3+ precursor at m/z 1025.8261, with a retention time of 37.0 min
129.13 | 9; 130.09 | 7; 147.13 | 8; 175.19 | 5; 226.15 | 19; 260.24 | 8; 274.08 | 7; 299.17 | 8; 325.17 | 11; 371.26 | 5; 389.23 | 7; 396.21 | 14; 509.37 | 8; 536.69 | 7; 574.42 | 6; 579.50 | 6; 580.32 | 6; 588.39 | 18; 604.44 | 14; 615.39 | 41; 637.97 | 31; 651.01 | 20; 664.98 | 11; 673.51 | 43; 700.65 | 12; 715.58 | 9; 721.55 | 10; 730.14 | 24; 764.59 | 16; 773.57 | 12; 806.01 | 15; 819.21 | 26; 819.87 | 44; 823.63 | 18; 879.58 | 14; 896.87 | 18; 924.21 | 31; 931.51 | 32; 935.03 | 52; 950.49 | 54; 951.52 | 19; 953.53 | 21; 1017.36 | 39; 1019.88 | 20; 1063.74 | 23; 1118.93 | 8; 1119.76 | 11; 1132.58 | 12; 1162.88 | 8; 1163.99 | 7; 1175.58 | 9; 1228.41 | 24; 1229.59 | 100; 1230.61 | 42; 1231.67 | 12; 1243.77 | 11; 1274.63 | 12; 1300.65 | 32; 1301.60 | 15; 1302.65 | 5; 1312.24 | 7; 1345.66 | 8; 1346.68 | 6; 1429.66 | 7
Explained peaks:
y1+ +K 147.13
y2+ +L 260.24
y3+ +E 389.23
y5+ +SK 604.44
y8+ +PDD 931.51
y10+ +SN 1132.58
y11+ +P 1229.59
y11++ 615.39
y12+ +A 1300.65
y12++ 651.01
y13+ +E 1429.66
y13++ 715.58
y20++ 1063.74
y26+++ 935.03
b2+ +WS 274.08
b8+ 950.49
b10+ +PQ 1175.58
b10++ 588.39
b11+ +V 1274.63
b11++ 637.97
b12+ +A 1345.66
b12++ 673.51
b13++ +L 730.14
b14++ +S 773.57
b17++ +TEA 924.21
y1-H2O+ 129.13
b14-H2O++ 764.59
b16-H2O++ 879.58
precursor-H2O+++ 1019.88
b8+ 13C 951.52
y11+ 13C 1230.61
y12+ 13C 1301.60
b12+ 13C 1346.68
Best match: WSPEHNAQPQVALSTEAPSNPDDSKELK, 99%
Mods: none
Monoisotopic mass: 3074.4581 Da
Explained intensity: 65%
Backbone bonds with an ion: 16 of 27
Source protein: Protein Shroom4 (Shroom4, Q1W617)
Organism: Mus musculus

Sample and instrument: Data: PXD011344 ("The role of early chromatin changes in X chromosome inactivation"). The origin of the sample is Mus musculus. Sample details: strain: TX1072 female embryonic stem cell line or derived clone; material: embryonic stem cell nuclear extract; extract: anti-FLAG immunoprecipitation, on-bead digest. The digestion used trypsin. MS/MS on Orbitrap Fusion, fragmentation by HCD. Fragment masses are of low resolution, good to about 0.5 m/z.